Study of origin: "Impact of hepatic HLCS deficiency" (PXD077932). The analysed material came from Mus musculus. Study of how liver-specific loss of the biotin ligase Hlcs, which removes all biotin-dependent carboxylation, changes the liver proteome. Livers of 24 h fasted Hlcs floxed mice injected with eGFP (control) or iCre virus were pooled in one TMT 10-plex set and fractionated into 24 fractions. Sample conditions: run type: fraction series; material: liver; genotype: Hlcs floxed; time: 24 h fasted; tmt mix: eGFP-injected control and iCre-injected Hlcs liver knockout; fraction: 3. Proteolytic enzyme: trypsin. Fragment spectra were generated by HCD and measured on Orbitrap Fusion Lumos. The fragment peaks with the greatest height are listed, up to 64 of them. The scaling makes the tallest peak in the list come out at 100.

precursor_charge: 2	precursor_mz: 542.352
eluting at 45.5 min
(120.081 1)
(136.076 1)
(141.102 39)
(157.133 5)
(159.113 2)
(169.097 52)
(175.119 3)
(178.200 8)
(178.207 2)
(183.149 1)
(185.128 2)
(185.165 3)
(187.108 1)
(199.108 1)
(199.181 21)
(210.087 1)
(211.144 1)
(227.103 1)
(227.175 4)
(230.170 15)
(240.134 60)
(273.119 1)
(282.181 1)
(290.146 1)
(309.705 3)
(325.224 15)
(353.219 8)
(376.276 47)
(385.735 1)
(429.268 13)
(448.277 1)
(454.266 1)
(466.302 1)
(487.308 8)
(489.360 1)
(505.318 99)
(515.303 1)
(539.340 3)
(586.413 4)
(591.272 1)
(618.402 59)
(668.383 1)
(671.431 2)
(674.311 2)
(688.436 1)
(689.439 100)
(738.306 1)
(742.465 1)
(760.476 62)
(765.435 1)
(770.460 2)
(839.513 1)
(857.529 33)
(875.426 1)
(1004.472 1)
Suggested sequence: LIPAAIEK[+229.1629]
Chance of being right: 99%
Competing matches: nothing close
Monoisotopic mass: 1082.6902 Da | Share of listed intensity explained: 90% | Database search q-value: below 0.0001 | Taxon: Mus musculus
Assigned peaks:
(120.081 1) unassigned
(136.076 1) unassigned
(141.102 39) int PA-CO
(157.133 5) int AI-CO
(159.113 2) unassigned
(169.097 52) int PA
(175.119 3) unassigned
(178.200 8) unassigned
(178.207 2) unassigned
(183.149 1) int IP-CO
(185.128 2) int AI
(185.165 3) unassigned
(187.108 1) unassigned
(199.108 1) unassigned
(199.181 21) a2
(210.087 1) unassigned
(211.144 1) int IP
(227.103 1) unassigned
(227.175 4) b2
(230.170 15) intact tag
(240.134 60) int PAA
(273.119 1) unassigned
(282.181 1) int IPA
(290.146 1) unassigned
(309.705 3) unassigned
(325.224 15) unassigned
(353.219 8) int IPAA
(376.276 47) y1
(385.735 1) unassigned
(429.268 13) y6++
(448.277 1) unassigned
(454.266 1) unassigned
(466.302 1) b5
(487.308 8) y2-H2O
(489.360 1) unassigned
(505.318 99) y2
(515.303 1) unassigned
(539.340 3) unassigned
(586.413 4) unassigned
(591.272 1) unassigned
(618.402 59) y3
(668.383 1) unassigned
(671.431 2) y4-H2O
(674.311 2) unassigned
(688.436 1) unassigned
(689.439 100) y4
(738.306 1) unassigned
(742.465 1) y5-H2O
(760.476 62) y5
(765.435 1) unassigned
(770.460 2) unassigned
(839.513 1) y6-H2O
(857.529 33) y6
(875.426 1) unassigned
(1004.472 1) unassigned